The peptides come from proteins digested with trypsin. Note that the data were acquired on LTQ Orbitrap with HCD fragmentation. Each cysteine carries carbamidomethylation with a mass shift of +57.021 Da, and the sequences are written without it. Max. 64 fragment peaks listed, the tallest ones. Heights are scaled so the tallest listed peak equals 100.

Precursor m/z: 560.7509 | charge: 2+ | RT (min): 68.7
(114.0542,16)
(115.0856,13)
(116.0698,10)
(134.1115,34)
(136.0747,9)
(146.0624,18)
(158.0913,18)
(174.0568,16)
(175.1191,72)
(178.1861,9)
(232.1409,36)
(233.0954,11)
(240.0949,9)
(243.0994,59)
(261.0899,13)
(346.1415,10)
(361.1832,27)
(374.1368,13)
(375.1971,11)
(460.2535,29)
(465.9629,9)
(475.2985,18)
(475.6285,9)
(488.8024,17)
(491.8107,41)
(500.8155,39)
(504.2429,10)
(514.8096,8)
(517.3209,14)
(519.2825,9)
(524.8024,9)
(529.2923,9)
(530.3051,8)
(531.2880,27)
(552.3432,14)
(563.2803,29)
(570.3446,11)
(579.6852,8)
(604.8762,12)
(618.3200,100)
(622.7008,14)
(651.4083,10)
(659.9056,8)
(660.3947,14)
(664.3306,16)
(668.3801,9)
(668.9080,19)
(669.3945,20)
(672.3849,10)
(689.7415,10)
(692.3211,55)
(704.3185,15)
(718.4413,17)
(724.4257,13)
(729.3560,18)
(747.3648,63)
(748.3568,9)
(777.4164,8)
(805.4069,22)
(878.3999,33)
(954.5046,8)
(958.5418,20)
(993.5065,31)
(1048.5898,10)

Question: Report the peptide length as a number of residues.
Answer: Peptide length = 10 residues.

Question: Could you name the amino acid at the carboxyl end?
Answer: The residue is arginine (R).

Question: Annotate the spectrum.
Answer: 175.1191 (y(1) +R); 232.1409 (y(2) +G); 361.1832 (y(3) +E); 460.2535 (y(4) +V); 531.2880 (y(5) +A); 618.3200 (y(6) +S); 747.3648 (y(7) +E); 878.3999 (y(8) +M); 114.0542 (b(1) +[Acetyl]-A); 243.0994 (b(2) +E); 374.1368 (b(3) +M); 158.0913 (y(1)-NH3); 729.3560 (y(7)-H2O); 346.1415 (a(3)); 233.0954 (internal-EM-CO); 261.0899 (internal-EM)

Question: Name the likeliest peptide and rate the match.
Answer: [Acetyl]-AEMESAVEGR 99%

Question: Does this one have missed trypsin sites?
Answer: There are none.